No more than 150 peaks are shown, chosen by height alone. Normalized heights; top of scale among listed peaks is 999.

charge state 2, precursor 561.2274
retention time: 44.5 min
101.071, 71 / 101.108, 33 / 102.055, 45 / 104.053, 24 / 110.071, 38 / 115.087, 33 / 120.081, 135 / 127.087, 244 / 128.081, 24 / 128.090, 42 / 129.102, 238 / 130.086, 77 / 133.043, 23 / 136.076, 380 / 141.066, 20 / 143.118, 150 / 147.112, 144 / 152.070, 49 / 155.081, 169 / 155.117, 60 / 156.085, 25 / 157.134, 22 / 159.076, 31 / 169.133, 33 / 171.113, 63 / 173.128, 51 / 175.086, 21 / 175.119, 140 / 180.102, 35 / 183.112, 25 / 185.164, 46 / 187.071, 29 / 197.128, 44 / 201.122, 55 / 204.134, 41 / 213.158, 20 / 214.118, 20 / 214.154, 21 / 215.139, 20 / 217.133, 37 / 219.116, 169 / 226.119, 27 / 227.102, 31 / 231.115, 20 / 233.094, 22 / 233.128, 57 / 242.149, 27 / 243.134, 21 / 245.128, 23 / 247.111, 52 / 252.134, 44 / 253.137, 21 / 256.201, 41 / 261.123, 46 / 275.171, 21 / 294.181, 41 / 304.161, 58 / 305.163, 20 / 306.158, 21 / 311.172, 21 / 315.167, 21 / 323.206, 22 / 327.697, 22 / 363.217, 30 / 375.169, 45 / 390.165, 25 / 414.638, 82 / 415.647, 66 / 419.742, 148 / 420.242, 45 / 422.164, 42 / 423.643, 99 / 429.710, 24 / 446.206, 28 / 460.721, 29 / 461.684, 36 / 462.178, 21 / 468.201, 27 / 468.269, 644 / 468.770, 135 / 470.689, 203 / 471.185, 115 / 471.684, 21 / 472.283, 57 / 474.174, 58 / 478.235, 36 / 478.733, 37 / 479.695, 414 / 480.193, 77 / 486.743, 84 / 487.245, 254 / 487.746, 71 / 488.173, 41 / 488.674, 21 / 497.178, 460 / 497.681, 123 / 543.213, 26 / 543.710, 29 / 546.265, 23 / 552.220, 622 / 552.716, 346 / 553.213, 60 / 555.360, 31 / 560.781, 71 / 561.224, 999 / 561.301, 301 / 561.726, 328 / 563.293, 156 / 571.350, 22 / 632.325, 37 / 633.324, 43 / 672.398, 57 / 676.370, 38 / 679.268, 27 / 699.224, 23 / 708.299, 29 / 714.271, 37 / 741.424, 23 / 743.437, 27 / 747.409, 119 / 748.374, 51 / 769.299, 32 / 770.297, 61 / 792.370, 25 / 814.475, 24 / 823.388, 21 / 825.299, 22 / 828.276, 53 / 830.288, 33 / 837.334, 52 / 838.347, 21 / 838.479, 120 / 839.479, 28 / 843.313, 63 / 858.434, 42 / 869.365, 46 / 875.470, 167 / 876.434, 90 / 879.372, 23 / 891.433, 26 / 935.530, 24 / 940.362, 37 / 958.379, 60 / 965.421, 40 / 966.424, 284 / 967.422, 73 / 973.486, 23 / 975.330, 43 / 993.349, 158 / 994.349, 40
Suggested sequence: YPEEAAEFK plus a calcium ion in place of two protons (+37.947 Da), site not determined
Probability correct: 90%
From protein: transketolase (AXG93_3340s1130, A0A176VV86) | Precursor neutral mass: 1120.440 Da
Annotated peaks: imm. K (101.108); imm. E (102.055); imm. F (120.081); y1-H2O (129.102); y1-NH3 (130.086); imm. Y (136.076); y1 (147.112); a2 (233.128); b2 (261.123); y2 (294.181); b3 (390.165); y7-H2O²⁺ (422.164); y8-H2O²⁺ (470.689); y8²⁺ (479.695); y8²⁺+i (480.193); precursor-H2O²⁺ (552.220); precursor²⁺ (561.224); precursor²⁺+i (561.726); b6 (699.224); y6-H2O (714.271); b7 (828.276); y7-H2O (843.313); y8-H2O (940.362); y8 (958.379); b8 (975.330)

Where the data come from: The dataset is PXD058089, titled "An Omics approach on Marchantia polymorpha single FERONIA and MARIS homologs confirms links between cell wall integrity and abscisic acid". Species of origin: Marchantia polymorpha. The sample was digested using trypsin. The instrument was Q Exactive Plus, and the fragmentation method was HCD.